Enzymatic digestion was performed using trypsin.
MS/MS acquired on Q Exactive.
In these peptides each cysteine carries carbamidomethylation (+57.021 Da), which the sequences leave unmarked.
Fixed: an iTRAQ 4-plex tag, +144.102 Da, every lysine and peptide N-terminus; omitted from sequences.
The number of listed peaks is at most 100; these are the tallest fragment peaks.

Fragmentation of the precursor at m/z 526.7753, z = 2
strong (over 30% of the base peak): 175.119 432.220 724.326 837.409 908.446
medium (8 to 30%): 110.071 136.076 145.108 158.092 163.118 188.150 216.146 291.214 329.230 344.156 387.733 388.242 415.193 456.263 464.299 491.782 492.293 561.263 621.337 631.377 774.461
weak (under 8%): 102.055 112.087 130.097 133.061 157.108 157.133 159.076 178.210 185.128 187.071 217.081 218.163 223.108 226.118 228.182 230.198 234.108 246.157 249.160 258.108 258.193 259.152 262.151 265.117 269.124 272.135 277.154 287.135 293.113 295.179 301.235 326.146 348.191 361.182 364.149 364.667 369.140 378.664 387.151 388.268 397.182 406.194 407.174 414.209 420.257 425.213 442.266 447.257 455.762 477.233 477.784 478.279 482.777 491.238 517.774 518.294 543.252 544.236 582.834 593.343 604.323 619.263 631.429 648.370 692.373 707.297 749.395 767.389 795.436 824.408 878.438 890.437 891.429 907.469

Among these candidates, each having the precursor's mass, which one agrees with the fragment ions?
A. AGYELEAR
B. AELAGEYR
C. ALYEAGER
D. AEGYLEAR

Choice C (ALYEAGER).

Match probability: 99%
Peaks accounted for:
175.119	y1
361.182	y3
432.220	y4
561.263	y5
724.326	y6
837.409	y7
216.146	b1
329.230	b2
492.293	b3
621.337	b4
692.373	b5
749.395	b6
878.438	b7
157.108	y1-H2O
158.092	y1-NH3
287.135	y2-NH3
344.156	y3-NH3
414.209	y4-H2O
415.193	y4-NH3
543.252	y5-H2O
544.236	y5-NH3
707.297	y6-NH3
188.150	a1
301.235	a2
464.299	a3
593.343	a4
517.774	precursor-H2O++
159.076	int. GE-CO
187.071	int. GE
249.160	int. LY-CO
258.108	int. EAG
265.117	int. YE-CO
277.154	int. LY
293.113	int. YE
364.149	int. YEA
387.151	int. EAGE
406.194	int. LYE
477.233	int. LYEA
102.055	E immonium
112.087	R-NH3 immonium
136.076	Y immonium
145.108	intact tag